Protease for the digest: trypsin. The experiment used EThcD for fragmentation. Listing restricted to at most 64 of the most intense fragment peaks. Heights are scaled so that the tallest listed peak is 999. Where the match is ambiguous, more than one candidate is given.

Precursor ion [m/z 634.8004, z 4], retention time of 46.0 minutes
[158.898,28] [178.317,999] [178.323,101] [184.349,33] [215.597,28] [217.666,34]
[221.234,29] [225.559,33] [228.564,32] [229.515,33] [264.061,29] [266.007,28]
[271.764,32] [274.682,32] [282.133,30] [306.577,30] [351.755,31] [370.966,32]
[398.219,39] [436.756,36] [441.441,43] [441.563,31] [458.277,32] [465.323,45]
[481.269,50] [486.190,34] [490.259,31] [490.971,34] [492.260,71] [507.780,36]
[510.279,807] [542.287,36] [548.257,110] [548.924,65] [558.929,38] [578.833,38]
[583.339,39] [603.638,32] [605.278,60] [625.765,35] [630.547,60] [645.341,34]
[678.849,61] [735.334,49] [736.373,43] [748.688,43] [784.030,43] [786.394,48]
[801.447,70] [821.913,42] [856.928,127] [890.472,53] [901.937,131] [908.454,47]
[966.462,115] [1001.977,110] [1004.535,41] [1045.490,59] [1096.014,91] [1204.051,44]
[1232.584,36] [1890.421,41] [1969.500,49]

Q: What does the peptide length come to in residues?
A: The peptide is 22 residues long.

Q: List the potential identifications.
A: SVC[Carbamidomethyl]KDQC[Carbamidomethyl]ATNWPPLKAESTDTK [secure]

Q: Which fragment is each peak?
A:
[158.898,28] [none] [178.317,999] [none] [178.323,101] [none] [184.349,33] [none] [215.597,28] [none] [217.666,34] [none]
[221.234,29] [none] [225.559,33] [none] [228.564,32] [none] [229.515,33] [none] [264.061,29] [none] [266.007,28] [none]
[271.764,32] [none] [274.682,32] [none] [282.133,30] [none] [306.577,30] [none] [351.755,31] [none] [370.966,32] [none]
[398.219,39] [none] [436.756,36] [none] [441.441,43] [none] [441.563,31] [none] [458.277,32] [none] [465.323,45] [none]
[481.269,50] [none] [486.190,34] [none] [490.259,31] [none] [490.971,34] [none] [492.260,71] [c4] [507.780,36] [none]
[510.279,807] [none] [542.287,36] [none] [548.257,110] [none] [548.924,65] [none] [558.929,38] [none] [578.833,38] [none]
[583.339,39] [none] [603.638,32] [none] [605.278,60] [none] [625.765,35] [none] [630.547,60] [p-NH3++++] [645.341,34] [none]
[678.849,61] [z12++] [735.334,49] [none] [736.373,43] [none] [748.688,43] [none] [784.030,43] [y20+++] [786.394,48] [z14++]
[801.447,70] [none] [821.913,42] [z15++] [856.928,127] [none] [890.472,53] [none] [901.937,131] [c15++] [908.454,47] [none]
[966.462,115] [none] [1001.977,110] [c17++] [1004.535,41] [none] [1045.490,59] [c18++] [1096.014,91] [c19++] [1204.051,44] [c21++]
[1232.584,36] [none] [1890.421,41] [none] [1969.500,49] [none]

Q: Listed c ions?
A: c4, c15, c17, c18, c19 and c21.

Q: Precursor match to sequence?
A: Theoretical m/z 634.8006; mass error -0.3 ppm.

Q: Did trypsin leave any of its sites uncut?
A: The enzyme failed to cut after K4 and K15, giving a count of 2.

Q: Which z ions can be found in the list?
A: z12, z14 and z15.